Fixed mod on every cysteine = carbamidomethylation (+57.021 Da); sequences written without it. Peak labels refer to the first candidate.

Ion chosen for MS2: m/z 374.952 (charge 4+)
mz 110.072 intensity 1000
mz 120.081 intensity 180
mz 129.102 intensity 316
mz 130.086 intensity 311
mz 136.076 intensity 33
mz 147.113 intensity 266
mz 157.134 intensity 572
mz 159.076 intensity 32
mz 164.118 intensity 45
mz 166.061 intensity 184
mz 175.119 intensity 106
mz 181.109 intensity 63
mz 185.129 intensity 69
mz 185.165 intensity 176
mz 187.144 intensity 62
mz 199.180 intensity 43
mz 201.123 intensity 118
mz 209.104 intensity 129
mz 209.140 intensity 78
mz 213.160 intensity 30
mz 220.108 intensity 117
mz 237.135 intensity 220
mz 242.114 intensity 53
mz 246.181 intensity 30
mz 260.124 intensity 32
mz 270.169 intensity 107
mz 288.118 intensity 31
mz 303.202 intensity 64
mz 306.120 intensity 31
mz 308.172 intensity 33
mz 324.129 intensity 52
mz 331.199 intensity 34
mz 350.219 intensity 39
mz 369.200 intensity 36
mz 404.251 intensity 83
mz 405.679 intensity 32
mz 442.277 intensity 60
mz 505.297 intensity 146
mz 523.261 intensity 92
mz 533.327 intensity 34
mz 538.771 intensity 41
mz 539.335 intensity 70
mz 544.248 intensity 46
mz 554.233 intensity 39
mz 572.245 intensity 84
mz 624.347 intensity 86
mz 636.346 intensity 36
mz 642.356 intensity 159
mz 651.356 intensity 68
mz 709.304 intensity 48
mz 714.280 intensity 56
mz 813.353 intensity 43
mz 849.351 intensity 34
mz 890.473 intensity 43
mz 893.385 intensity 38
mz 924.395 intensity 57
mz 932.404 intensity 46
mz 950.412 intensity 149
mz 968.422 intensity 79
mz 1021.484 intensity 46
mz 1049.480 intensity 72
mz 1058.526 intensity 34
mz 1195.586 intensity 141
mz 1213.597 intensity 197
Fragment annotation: y1 +K = 147.113, y2 +V = 246.181, y3 +G = 303.202, y4 +T = 404.251, y5 +T = 505.297, y6 +H = 642.356, y8 +TF = 890.473, y10^2 +AD = 538.771, y11 +H = 1213.597, b2 +AI = 185.129, y1-H2O = 129.102, y1-NH3 = 130.086, y6-H2O = 624.347, y10-H2O = 1058.526, y11-H2O = 1195.586, a2 = 157.134, internal TG = 159.076, internal HA-CO = 181.109, internal IV-CO = 185.165, internal HA = 209.104, internal VH-CO = 209.140, internal IV = 213.160, internal VH = 237.135, internal TTG-H2O = 242.114, internal TTG = 260.124, internal ADT = 288.118, internal VHA = 308.172, internal HAD = 324.129, internal IVH = 350.219, imm. H = 110.072, imm. F = 120.081
Candidate: AIVHADTFHTTGVK (confident)
PTMs: none | Theoretical neutral mass: 1495.7783 Da | Explained intensity: 69% | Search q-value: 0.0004

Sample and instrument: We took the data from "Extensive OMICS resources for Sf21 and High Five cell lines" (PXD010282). Species listed for the study: Spodoptera frugiperda and Trichoplusia ni. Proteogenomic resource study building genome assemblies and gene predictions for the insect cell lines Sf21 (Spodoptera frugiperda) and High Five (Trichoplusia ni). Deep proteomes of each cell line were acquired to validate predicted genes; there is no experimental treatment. The sample: strain: Sf21; material: cells; extract: tryptic peptides, high pH reversed-phase prefractionated; method: MaxQuant Andromeda peak list, HCD FTMS. The digesting enzyme was trypsin. Where isotope peaks gave a fragment's charge, it was converted to its singly charged m/z.